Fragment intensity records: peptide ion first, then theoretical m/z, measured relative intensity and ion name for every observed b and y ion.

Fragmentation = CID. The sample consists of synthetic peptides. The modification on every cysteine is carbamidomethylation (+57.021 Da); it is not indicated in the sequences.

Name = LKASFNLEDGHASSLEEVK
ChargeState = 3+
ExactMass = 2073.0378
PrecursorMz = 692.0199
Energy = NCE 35
No.        peak_mz    rel. int.  annotation
===========================================
1          242.186    36         b2
2          246.181    27         y2
3          274.166    12         b5^2+
4          309.179    8          y5^2+
5          313.223    6          b3
6          331.187    9          b6^2+
7          375.224    35         y3
8          396.211    6          y7^2+
9          400.255    18         b4
10         452.250    16         b8^2+
11         500.259    35         y9^2+
12         504.266    19         y4
13         528.770    136        y10^2+
14         538.275    29         b10^2+
15         547.324    36         b5
16         586.283    98         y11^2+
17         606.804    73         b11^2+
18         617.350    80         y5
19         642.323    117        b12^2+
20         650.804    100        y12^2+
21         661.367    144        b6
22         685.839    150        b13^2+
23         704.383    46         y6
24         707.346    39         y13^2+
25         729.355    15         b14^2+
26         764.368    71         y14^2+
27         774.451    23         b7
28         791.415    115        y7
29         862.452    90         y8
30         881.418    135        y16^2+
31         903.493    51         b8
32         914.939    159        b17^2+
33         916.937    999        y17^2+
34         964.473    93         b18^2+
35         999.511    24         y9
36         1018.520   81         b9
37         1056.532   27         y10
38         1075.542   16         b10
39         1171.559   22         y11
40         1300.602   16         y12
41         1527.729   3          y14

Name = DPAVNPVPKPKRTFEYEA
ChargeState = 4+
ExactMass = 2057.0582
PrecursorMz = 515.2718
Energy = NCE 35
No.        peak_mz    rel. int.  annotation
===========================================
1          213.087    30         b2
2          219.098    7          y2
3          284.124    46         b3
4          348.510    1          y8^3+
5          381.889    12         b11^3+
6          382.161    12         y3
7          383.193    40         b4
8          423.559    7          y10^3+
9          433.923    7          b12^3+
10         455.910    31         y11^3+
11         458.214    35         y7^2+
12         467.605    9          b13^3+
13         488.933    57         y12^3+
14         497.235    176        b5
15         511.203    1          y4
16         521.284    6          y13^3+
17         522.261    4          y8^2+
18         559.298    98         y14^3+
19         559.642    98         b15^3+
20         570.788    10         y9^2+
21         572.330    6          b11^2+
22         592.321    101        y15^3+
23         594.288    71         b6
24         613.997    181        b16^3+
25         634.835    8          y10^2+
26         648.351    26         y17^3+
27         650.380    28         b12^2+
28         657.011    999        b17^3+
29         683.362    328        y11^2+
30         693.357    9          b7
31         732.896    6          y12^2+
32         759.320    2          y6
33         774.438    1          b14^2+
34         781.422    45         y13^2+
35         790.409    1          b8
36         838.444    19         y14^2+
37         915.421    1          y7
38         918.504    1          b9
39         923.497    1          y16^2+
40         972.023    1          y17^2+
41         985.013    1          b17^2+
42         1043.516   1          y8
43         1140.568   2          y9

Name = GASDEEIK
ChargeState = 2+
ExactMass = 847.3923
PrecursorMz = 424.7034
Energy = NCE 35
No.        peak_mz    rel. int.  annotation
===========================================
1          129.066    425        b2
2          147.113    287        y1
3          216.098    48         b3
4          260.197    278        y2
5          317.158    52         y5^2+
6          331.125    103        b4
7          360.674    133        y6^2+
8          389.239    288        y3
9          396.193    999        y7^2+
10         460.167    53         b5
11         518.282    125        y4
12         589.210    732        b6
13         633.309    143        y5
14         702.294    397        b7
15         720.341    188        y6
16         791.378    15         y7

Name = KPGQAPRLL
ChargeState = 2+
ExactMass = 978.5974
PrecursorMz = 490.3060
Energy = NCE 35
No.        peak_mz    rel. int.  annotation
===========================================
1          226.155    207        b2
2          245.186    16         y2
3          283.176    82         b3
4          285.192    3          y5^2+
5          290.166    2          b6^2+
6          349.221    41         y6^2+
7          368.217    121        b7^2+
8          377.732    16         y7^2+
9          401.287    23         y3
10         411.235    69         b4
11         424.759    187        b8^2+
12         426.259    999        y8^2+
13         498.340    240        y4
14         569.377    254        y5
15         579.325    6          b6
16         697.436    283        y6
17         735.426    2          b7
18         754.457    678        y7
19         848.510    35         b8
20         851.510    803        y8

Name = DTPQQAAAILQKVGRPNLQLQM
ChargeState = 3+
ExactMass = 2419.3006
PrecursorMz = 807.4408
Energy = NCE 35
No.        peak_mz    rel. int.  annotation
===========================================
1          278.117    60         y2
2          314.135    4          b3
3          391.201    50         y3
4          442.193    10         b4
5          500.274    4          y8^2+
6          519.260    37         y4
7          570.252    13         b5
8          578.319    27         y10^2+
9          632.344    10         y5
10         633.346    15         b12^2+
11         641.289    58         b6
12         642.366    41         y11^2+
13         682.880    11         b13^2+
14         706.396    49         y12^2+
15         711.391    31         b14^2+
16         712.326    19         b7
17         746.387    66         y6
18         762.938    55         y13^2+
19         783.363    38         b8
20         789.442    213        b15^2+
21         819.480    45         y14^2+
22         843.439    72         y7
23         854.998    89         y15^2+
24         890.517    261        y16^2+
25         894.989    26         b17^2+
26         896.447    30         b9
27         926.035    255        y17^2+
28         951.531    108        b18^2+
29         990.065    196        y18^2+
30         999.540    21         y8
31         1009.531   21         b10
32         1015.561   215        b19^2+
33         1054.094   162        y19^2+
34         1056.562   63         y9
35         1072.103   609        b20^2+
36         1102.620   999        y20^2+
37         1136.132   340        b21^2+
38         1155.630   8          y10
39         1265.685   2          b12
40         1283.725   2          y11
41         1364.753   3          b13

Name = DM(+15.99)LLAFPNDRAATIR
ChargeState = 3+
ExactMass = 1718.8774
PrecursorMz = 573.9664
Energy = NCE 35
No.        peak_mz    rel. int.  annotation
===========================================
1          175.119    14         y1
2          195.129    3          y3^2+
3          263.070    162        b2
4          266.166    7          y5^2+
5          288.203    11         y2
6          344.217    27         y6^2+
7          376.154    276        b3
8          389.251    11         y3
9          458.752    23         y8^2+
10         460.288    29         y4
11         489.238    232        b4
12         507.278    375        y9^2+
13         531.325    27         y5
14         560.275    169        b5
15         580.812    320        y10^2+
16         595.287    11         b10^2+
17         616.331    999        y11^2+
18         666.324    17         b12^2+
19         672.873    586        y12^2+
20         687.426    10         y6
21         707.343    75         b6
22         716.848    10         b13^2+
23         729.415    854        y13^2+
24         773.390    12         b14^2+
25         802.453    12         y7
26         802.932    12         y14^2+
27         804.396    1          b7
28         918.439    4          b8

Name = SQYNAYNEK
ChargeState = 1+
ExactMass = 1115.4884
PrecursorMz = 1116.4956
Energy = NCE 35
No.        peak_mz    rel. int.  annotation
===========================================
1          379.161    36         b3
2          390.198    362        y3
3          493.204    80         b4
4          553.262    773        y4
5          564.241    403        b5
6          624.299    517        y5
7          727.305    191        b6
8          738.342    588        y6
9          841.348    108        b7
10         901.405    999        y7
11         970.390    618        b8
12         1029.464   31         y8

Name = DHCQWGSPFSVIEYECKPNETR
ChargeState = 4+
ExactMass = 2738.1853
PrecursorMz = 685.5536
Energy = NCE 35
No.        peak_mz    rel. int.  annotation
===========================================
1          207.066    1          b3^2+
2          248.805    6          y6^3+
3          253.093    6          b2
4          260.130    3          y4^2+
5          271.095    4          b4^2+
6          276.167    20         y2
7          302.148    8          y7^3+
8          345.163    10         y8^3+
9          364.134    21         b5^2+
10         372.704    20         y6^2+
11         392.645    35         b6^2+
12         399.517    17         y9^3+
13         405.209    18         y3
14         413.124    36         b3
15         436.161    133        b7^2+
16         442.531    13         y10^3+
17         452.719    38         y7^2+
18         480.226    41         y11^3+
19         513.249    44         y12^3+
20         517.240    45         y8^2+
21         519.252    4          y4
22         541.182    51         b4
23         542.259    59         y13^3+
24         558.222    36         b9^2+
25         591.282    37         y14^3+
26         598.772    216        y9^2+
27         601.738    69         b10^2+
28         616.305    66         y5
29         623.633    999        y15^3+
30         651.272    102        b11^2+
31         652.644    112        y16^3+
32         663.293    363        y10^2+
33         707.814    57         b12^2+
34         708.637    26         b17^3+
35         719.835    502        y11^2+
36         727.262    49         b5
37         733.677    56         y18^3+
38         740.987    21         b18^3+
39         744.400    21         y6
40         769.369    224        y12^2+
41         772.335    78         b13^2+
42         776.364    13         y19^3+
43         784.283    25         b6
44         812.885    91         y13^2+
45         871.315    287        b7
46         886.420    162        y14^2+
47         904.431    17         y7
48         918.388    28         b15^2+
49         934.946    485        y15^2+
50         968.368    29         b8
51         978.462    82         y16^2+
52         998.404    42         b16^2+
53         1006.973   74         y17^2+
54         1033.473   3          y8
55         1062.451   3          b17^2+
56         1100.012   6          y18^2+
57         1110.978   14         b18^2+
58         1115.436   6          b9
59         1196.536   2          y9
60         1202.468   9          b10
61         1232.520   2          b20^2+
62         1244.057   1          y20^2+
63         1283.044   5          b21^2+
64         1301.537   7          b11

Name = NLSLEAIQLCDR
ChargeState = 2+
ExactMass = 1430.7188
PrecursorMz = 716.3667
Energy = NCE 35
No.        peak_mz    rel. int.  annotation
===========================================
1          228.134    124        b2
2          290.146    89         y2
3          315.166    60         b3
4          428.250    32         b4
5          438.224    3          y7^2+
6          450.177    618        y3
7          502.745    11         y8^2+
8          557.293    188        b5
9          559.287    29         y9^2+
10         563.261    763        y4
11         602.803    113        y10^2+
12         628.330    253        b6
13         659.345    59         y11^2+
14         691.319    999        y5
15         741.414    450        b7
16         804.403    534        y6
17         869.473    405        b8
18         875.440    541        y7
19         982.557    362        b9
20         1004.483   532        y8
21         1117.567   232        y9
22         1142.587   170        b10
23         1204.599   517        y10
24         1257.614   60         b11
25         1317.683   2          y11

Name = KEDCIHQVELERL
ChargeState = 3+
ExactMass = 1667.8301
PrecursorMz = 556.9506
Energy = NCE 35
No.        peak_mz    rel. int.  annotation
===========================================
1          209.126    1          y3^2+
2          258.145    14         b2
3          267.105    3          b4^2+
4          288.203    79         y2
5          330.190    3          y5^2+
6          373.172    62         b3
7          379.724    5          y6^2+
8          392.176    200        b6^2+
9          417.246    113        y3
10         443.753    41         y7^2+
11         456.206    537        b7^2+
12         505.740    239        b8^2+
13         512.283    242        y8^2+
14         530.330    217        y4
15         533.202    11         b4
16         568.825    13         y9^2+
17         570.261    86         b9^2+
18         626.803    75         b10^2+
19         646.286    107        b5
20         648.840    177        y10^2+
21         659.372    513        y5
22         691.324    52         b11^2+
23         706.354    432        y11^2+
24         758.441    501        y6
25         769.375    6          b12^2+
26         770.875    999        y12^2+
27         783.345    335        b6
28         886.499    244        y7
29         911.404    20         b7
30         1010.472   3          b8
31         1023.558   49         y8
32         1136.642   2          y9
33         1139.515   3          b9
34         1296.673   1          y10

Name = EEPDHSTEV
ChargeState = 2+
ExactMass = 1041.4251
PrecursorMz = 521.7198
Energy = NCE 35
No.        peak_mz    rel. int.  annotation
===========================================
1          247.129    115        y2
2          259.092    283        b2
3          344.151    8          y6^2+
4          348.135    25         b6^2+
5          348.177    25         y3
6          356.145    131        b3
7          392.677    951        y7^2+
8          398.659    49         b7^2+
9          435.209    62         y4
10         457.199    106        y8^2+
11         463.180    304        b8^2+
12         471.172    42         b4
13         572.267    30         y5
14         608.231    35         b5
15         687.294    340        y6
16         695.263    26         b6
17         784.347    999        y7
18         796.311    79         b7
19         913.390    16         y8
20         925.353    157        b8